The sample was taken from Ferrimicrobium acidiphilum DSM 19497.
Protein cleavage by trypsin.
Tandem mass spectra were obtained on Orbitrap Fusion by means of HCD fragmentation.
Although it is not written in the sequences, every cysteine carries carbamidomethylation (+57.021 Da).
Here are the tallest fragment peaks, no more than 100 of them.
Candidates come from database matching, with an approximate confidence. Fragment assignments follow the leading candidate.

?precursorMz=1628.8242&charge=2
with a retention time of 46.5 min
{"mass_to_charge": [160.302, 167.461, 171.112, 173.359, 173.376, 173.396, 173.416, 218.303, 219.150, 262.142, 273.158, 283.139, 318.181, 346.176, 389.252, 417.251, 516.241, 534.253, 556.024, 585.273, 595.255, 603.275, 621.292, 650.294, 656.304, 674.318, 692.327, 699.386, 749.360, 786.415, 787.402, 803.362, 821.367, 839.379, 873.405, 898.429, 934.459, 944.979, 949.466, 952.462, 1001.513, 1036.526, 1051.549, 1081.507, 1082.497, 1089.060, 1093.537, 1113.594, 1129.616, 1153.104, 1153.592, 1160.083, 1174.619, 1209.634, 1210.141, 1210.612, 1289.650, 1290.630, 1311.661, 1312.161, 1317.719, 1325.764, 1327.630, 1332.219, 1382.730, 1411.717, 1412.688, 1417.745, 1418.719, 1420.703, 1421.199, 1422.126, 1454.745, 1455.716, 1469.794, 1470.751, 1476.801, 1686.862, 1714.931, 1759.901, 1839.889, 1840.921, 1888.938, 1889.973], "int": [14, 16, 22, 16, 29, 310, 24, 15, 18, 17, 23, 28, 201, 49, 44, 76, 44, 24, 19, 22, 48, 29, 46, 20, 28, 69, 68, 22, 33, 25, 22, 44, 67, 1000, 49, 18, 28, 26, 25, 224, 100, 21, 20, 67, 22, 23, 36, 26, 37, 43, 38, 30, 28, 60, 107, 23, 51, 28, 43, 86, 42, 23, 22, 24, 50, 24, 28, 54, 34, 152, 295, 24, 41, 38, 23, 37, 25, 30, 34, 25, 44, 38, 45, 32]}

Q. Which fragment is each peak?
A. 595.255 (y(6)) | 839.379 (y(8) +PF) | 952.462 (y(9) +L) | 1081.507 (y(10) +E) | 1327.630 (y(12) +FV) | 1455.716 (y(13) +Q) | 1839.889 (y(17)) | 1420.703 (y(27)^2+) | 171.112 (b(2) +AV) | 318.181 (b(3) +F) | 417.251 (b(4) +V) | 699.386 (b(7) +PNA) | 786.415 (b(8) +S) | 949.466 (b(9) +Y) | 1036.526 (b(10) +S) | 1093.537 (b(11) +G) | 1289.650 (b(13) +PV) | 1417.745 (b(14) +K) | 1714.931 (b(17) +PSL) | 1153.104 (b(22)^2+) | 1209.634 (b(23)^2+ +L) | 821.367 (y(8)-H2O) | 934.459 (y(9)-H2O) | 1411.717 (y(27)-H2O^2+) | 389.252 (a(4)) | 283.139 (PNA internal) | 346.176 (PFT internal) | 534.253 (PFTST internal) | 621.292 (PFTSTS internal) | 1210.141 (b(23)^2+ isotope) | 1421.199 (y(27)^2+ isotope)

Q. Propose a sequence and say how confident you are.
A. AVFVPNASYSGPVKPSLSQFVELPFTSTSAE
Confidence: near certain, 99%
Not ruled out: nothing close